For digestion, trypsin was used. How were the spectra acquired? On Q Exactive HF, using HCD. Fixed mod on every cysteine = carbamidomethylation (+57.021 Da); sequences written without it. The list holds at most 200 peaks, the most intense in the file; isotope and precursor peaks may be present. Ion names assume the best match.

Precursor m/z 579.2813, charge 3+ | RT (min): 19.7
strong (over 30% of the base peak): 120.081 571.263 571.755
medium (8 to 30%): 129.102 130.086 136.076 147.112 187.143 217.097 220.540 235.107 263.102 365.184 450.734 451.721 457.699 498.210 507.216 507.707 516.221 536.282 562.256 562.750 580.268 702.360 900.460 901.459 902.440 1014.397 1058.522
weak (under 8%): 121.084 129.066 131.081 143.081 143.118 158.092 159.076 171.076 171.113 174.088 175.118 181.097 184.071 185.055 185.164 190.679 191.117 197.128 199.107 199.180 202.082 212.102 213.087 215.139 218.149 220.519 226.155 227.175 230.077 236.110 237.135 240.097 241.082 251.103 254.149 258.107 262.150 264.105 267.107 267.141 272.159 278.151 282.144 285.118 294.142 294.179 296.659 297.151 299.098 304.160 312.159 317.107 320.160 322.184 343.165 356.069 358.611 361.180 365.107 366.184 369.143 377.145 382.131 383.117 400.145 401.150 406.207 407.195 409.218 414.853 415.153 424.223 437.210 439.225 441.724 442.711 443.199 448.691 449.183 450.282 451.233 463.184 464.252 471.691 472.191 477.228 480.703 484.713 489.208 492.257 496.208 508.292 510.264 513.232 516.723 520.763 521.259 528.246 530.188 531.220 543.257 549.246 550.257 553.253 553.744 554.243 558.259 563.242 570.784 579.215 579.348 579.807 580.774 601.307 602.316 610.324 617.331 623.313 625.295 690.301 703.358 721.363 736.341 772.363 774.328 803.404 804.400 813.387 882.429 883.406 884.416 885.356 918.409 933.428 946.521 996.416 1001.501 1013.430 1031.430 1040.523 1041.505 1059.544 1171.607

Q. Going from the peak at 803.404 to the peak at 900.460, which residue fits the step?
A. The gap equals 97.056 and corresponds to proline (P), which has a residue mass of 97.053.

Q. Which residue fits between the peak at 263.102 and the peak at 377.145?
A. The observed gap, 114.043, agrees with the residue mass of asparagine (N), 114.043.

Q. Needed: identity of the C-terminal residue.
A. Lysine, i.e. K.

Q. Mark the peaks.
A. 120.081 F immonium, 900.460 y8, 129.102 y1-H2O, 450.734 y8(2+), 901.459 y8 13C, 235.107 a2, 263.102 b2, 1058.522 y10, 702.360 y6, 147.112 y1, 365.184 y3, 130.086 y1-NH3, 536.282 int(PTTHV), 803.404 y7, 121.084 F immonium 13C, 451.233 y8(2+) 13C, 601.307 y5, 437.210 int(PTTH), 804.400 y7 13C, 520.763 y10-H2O(2+), 464.252 y4, 933.428 b9, 1040.523 y10-H2O, 441.724 y8-H2O(2+), 254.149 int(TLG-H2O), 377.145 b3, 623.313 int(PTTHVS), 272.159 int(TLG), 703.358 y6 13C, 299.098 int(DNS-H2O), 278.151 y2, 174.088 y3-H2O(2+), 1001.501 y9, 1171.607 y11, 1041.505 y10-NH3, 264.105 b2 13C, 492.257 y9-H2O(2+), 317.107 int(DNS), 366.184 y3 13C, 343.165 y6-NH3(2+), 236.110 a2 13C

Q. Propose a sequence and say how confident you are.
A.
  FDNSTLGTPTTHVSMK (confidence 99%)

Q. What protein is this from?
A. General negative regulator of transcription subunit 5 (NOT5, Q12514), residues 299 to 314.

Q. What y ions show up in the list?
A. y1, y2, y3, y4, y5, y6, y7, y8, y9, y10 and y11.

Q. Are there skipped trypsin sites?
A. It has none.

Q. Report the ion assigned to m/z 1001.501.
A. The peak at m/z 1001.501 comes from y9, that is, the last 9 residues (TPTTHVSMK), charge 1+.